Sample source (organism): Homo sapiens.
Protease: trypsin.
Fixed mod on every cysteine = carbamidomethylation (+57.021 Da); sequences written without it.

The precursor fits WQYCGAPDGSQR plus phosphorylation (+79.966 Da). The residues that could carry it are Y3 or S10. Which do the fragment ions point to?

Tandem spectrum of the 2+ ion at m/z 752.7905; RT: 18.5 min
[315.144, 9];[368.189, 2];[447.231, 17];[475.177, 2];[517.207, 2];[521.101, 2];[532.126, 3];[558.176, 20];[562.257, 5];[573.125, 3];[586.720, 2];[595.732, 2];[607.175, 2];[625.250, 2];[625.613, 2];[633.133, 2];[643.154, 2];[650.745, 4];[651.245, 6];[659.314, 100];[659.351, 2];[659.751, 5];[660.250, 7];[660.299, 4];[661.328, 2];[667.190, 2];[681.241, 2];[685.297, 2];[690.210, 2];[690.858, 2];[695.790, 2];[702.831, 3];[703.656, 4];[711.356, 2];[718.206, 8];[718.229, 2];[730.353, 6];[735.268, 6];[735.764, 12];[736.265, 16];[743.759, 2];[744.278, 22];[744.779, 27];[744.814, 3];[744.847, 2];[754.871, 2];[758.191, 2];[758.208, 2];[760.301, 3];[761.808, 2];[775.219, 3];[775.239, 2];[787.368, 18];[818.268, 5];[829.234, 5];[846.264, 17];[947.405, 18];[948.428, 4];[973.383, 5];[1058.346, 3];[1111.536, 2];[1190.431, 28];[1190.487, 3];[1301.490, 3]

With the modification at Y3, the peptide reads WQY[Phospho]CGAPDGSQR. Checked against b3 at 558.176, y6 at 659.314 and y8 at 787.368: Y3 fits, no fit for S10.

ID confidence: 99%
Explained peaks: {"447.231": "y4", "562.257": "y5", "659.314": "y6", "730.353": "y7", "787.368": "y8", "947.405": "y9", "1190.431": "y10", "659.751": "y11(2+)", "315.144": "b2", "558.176": "b3", "718.206": "b4", "775.219": "b5", "846.264": "b6", "1058.346": "b8", "586.720": "y10-H2O(2+)", "650.745": "y11-H2O(2+)", "651.245": "y11-NH3(2+)", "758.208": "b5-NH3", "829.234": "b6-NH3", "690.210": "a4", "818.268": "a6", "744.278": "p-NH3(2+)", "532.126": "int(QY[Phospho]C)", "660.250": "y11(2+)+i", "744.779": "p-NH3(2+)+i"}